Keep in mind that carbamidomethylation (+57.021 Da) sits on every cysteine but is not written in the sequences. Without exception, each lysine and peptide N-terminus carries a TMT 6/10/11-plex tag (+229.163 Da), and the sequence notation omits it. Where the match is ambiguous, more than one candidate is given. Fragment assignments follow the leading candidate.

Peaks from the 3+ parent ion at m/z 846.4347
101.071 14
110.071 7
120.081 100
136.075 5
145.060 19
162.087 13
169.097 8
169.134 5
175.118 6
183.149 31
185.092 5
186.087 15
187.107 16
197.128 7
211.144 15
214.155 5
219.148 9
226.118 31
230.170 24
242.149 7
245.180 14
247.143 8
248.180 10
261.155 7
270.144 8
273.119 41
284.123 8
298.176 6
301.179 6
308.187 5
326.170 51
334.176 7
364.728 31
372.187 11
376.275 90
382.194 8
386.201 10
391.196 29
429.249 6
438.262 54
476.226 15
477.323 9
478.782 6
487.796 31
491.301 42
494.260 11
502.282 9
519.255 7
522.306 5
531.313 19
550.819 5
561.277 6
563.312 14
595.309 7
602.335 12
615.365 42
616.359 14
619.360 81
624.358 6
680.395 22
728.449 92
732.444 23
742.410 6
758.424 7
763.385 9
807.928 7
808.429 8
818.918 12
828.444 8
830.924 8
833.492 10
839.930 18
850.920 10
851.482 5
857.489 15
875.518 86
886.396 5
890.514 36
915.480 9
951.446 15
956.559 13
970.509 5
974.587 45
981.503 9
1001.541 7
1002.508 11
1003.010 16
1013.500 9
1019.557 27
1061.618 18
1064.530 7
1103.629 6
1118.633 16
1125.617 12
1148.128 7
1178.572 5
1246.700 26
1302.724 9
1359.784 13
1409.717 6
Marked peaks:
376.275 y1 +K
477.323 y2 +T
624.358 y3 +M[+15.9949]
828.444 y5 +GF
915.480 y6 +S
1125.617 y8 +PL
563.312 y8^2+
763.385 b5
951.446 b7 +MG
1064.530 b8 +I
1178.572 b10 +GG
851.482 y6-64
1061.618 y8-64
531.313 y8-64^2+
120.081 immonium F
230.170 cleaved tag
Candidates, best first:
1. GDTIM[+15.9949]MGIGGFSPLSGFM[+15.9949]TK (confidence 98%)
Chemical formula: C106[13C]8H183N23[15N]2O33S3
Mass error: +1.6 ppm
Intensity explained: 20%
Bond coverage: 10 of 19
Source protein: sulfate adenylyltransferase (sat, A0A6P1ZKR7)
Location: 44-63
Protein's organism: Oceanidesulfovibrio marinus

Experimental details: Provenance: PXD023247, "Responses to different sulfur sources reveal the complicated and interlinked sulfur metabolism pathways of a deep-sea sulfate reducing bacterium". Sample organism: Oceanidesulfovibrio marinus. The sample: run type: fraction series; strain: CS1; material: cells. Proteins were subjected to digestion with trypsin. Tandem mass spectra were obtained on Q Exactive Plus by means of HCD fragmentation.